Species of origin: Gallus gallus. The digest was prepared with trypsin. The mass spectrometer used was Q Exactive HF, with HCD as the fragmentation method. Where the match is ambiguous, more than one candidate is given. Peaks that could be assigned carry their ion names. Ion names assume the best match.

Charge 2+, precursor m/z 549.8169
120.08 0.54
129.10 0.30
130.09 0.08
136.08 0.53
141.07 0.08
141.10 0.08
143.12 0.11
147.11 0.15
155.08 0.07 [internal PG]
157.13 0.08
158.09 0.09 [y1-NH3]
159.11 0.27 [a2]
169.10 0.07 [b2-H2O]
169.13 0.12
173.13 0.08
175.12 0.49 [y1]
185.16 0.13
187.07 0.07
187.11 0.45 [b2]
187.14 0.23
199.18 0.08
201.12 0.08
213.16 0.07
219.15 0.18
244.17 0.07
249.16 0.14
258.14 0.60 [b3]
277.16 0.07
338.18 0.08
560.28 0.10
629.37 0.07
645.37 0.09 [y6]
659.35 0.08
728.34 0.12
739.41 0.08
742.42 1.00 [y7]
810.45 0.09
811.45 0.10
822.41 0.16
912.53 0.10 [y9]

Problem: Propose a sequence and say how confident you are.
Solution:
- SVAVPGVSQVR: very strong

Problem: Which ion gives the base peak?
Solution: The peak at m/z 742.42 is assigned to y7, which represents the last 7 residues (PGVSQVR), charge 1+.